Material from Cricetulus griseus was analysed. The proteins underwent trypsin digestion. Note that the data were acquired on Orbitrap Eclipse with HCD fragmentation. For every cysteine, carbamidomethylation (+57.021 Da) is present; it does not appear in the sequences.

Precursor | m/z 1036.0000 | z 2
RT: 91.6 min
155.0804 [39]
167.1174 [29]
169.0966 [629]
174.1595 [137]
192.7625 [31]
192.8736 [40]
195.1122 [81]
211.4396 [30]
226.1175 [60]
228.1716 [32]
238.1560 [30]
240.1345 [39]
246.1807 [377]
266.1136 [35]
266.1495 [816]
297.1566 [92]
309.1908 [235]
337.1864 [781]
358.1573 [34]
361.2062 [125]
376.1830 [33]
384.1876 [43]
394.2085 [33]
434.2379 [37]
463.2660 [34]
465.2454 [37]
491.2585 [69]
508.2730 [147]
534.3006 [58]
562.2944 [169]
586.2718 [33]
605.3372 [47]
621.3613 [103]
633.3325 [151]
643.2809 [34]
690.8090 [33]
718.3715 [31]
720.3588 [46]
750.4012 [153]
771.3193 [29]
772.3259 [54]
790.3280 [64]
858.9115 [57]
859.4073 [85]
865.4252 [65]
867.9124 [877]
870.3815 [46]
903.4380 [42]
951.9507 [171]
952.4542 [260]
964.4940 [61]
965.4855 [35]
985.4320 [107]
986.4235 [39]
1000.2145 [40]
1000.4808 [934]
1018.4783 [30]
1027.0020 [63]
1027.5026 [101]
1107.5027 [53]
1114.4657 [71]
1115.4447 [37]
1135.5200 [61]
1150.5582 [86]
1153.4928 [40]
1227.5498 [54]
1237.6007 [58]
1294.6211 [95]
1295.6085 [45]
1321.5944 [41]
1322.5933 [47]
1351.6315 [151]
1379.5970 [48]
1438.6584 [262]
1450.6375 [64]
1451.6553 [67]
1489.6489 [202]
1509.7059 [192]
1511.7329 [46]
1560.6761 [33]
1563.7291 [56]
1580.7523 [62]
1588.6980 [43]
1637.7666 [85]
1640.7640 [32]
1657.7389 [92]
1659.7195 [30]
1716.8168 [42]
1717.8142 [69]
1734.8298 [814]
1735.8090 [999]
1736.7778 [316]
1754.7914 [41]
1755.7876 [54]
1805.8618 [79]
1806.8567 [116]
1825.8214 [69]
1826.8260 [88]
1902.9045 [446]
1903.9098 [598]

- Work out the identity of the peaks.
  y2 +VK 246.1807 | y3 +D 361.2062 | y4 +F 508.2730 | y5 +L 621.3613 | y6 +E 750.4012 | y7 +D 865.4252 | y8 +V 964.4940 | y10 +GE 1150.5582 | y11 +S 1237.6007 | y12 +G 1294.6211 | y13 +G 1351.6315 | y14 +S 1438.6584 | y15 +A 1509.7059 | y16 +A 1580.7523 | y17 +G 1637.7666 | y18 +P 1734.8298 | y18++ 867.9124 | y19 +A 1805.8618 | y19++ 903.4380 | y20 +P 1902.9045 | y20++ 951.9507 | y21++ +P 1000.4808 | b2 +AP 169.0966 | b3 +P 266.1495 | b4 +A 337.1864 | b5 +P 434.2379 | b6 +G 491.2585 | b7 +A 562.2944 | b8 +A 633.3325 | b9 +S 720.3588 | b14 1107.5027 | b16 +VD 1321.5944 | b17 +E 1450.6375 | b18 +L 1563.7291 | b20 +FD 1825.8214 | y2-H2O 228.1716 | y18-H2O 1716.8168 | y18-H2O++ 858.9115 | y18-NH3++ 859.4073 | a3 238.1560 | a4 309.1908 | a6 463.2660 | a7 534.3006 | a8 605.3372 | precursor-H2O++ 1027.0020 | precursor-NH3++ 1027.5026 | int PG 155.0804 | int PP-CO 167.1174 | int PP 195.1122 | int APG 226.1175 | int APGA 297.1566 | int DEL 358.1573 | int LFD 376.1830 | int PGAAS 384.1876 | int PAPGA 394.2085 | int PAPGAA 465.2454 | y20++ M+1 952.4542 | b16 M+1 1322.5933 | y18-H2O M+1 1717.8142 | y19 M+1 1806.8567 | b20 M+1 1826.8260 | y20 M+1 1903.9098

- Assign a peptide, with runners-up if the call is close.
  1. APPAPGAASGGSGEVDELFDVK, confident, 99%

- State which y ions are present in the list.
  y2, y3, y4, y5, y6, y7, y8, y10, y11, y12, y13, y14, y15, y16, y17, y18, y19, y20 and y21.

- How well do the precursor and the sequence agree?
  Error -2.5 ppm vs. calculated m/z 1036.0026.